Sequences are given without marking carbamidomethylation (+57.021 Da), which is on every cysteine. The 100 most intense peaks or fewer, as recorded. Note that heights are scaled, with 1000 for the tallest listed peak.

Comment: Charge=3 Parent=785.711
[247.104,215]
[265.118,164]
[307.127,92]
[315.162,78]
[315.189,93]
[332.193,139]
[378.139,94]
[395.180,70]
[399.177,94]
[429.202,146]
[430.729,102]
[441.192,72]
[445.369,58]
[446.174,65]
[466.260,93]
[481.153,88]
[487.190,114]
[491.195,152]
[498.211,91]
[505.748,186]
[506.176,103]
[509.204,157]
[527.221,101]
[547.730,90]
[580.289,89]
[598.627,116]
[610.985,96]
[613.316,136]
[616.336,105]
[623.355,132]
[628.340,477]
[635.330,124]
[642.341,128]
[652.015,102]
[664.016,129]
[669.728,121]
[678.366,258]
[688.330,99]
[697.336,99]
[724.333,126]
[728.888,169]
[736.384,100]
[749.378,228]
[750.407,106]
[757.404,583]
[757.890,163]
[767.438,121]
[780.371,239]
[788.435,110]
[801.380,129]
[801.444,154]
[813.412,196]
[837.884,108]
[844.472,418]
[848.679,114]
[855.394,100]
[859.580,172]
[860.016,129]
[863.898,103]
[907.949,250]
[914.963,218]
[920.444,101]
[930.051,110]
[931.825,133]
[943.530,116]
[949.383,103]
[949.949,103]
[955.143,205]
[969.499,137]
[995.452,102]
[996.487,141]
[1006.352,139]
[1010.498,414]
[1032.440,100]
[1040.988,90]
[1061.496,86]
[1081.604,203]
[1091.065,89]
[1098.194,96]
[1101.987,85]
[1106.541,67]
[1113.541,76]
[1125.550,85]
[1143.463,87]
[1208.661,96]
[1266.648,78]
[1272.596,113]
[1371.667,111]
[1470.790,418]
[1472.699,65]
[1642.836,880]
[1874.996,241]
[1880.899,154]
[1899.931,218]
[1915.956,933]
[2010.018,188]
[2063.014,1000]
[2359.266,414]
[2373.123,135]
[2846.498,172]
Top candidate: EYFSWEGTFQHVGK[Carbamyl]AVNQGK [0.85]; other [0.15]
Mods: carbamylation on K14
Formula: C107H151N29O32
Calculated mass: 2354.1080 Da
Share of listed intensity explained: 35%
Bond coverage: 13 of 19
Organism: Mus musculus
Precursor neutral mass: 2354.111 Da
Assigned peaks:
ion	m/z
a2	265.12
y3-NH3	315.16
y3	332.19
y4-NH3	429.20
b4-H2O	509.20
b4	527.22
y6	616.34
y12^2+	678.37
y13^2+	728.89
y14^2+	757.40
y15-NH3^2+	813.41
y8	844.47
y16^2+	914.96
y9	943.53
y17-NH3^2+	949.95
y19^2+	1113.54
y11	1208.66
y15	1642.84
y17	1915.96
y18	2063.01

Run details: Species: Mus musculus. Sample conditions: material: sperm from caudal epididymis; time: 8 weeks old; multiplexed genotypes: Tmem232 knockout and wild type. The sample was digested using trypsin. What were the spectra measured on? timsTOF Pro. Note that fragments of known charge are reported as if singly charged.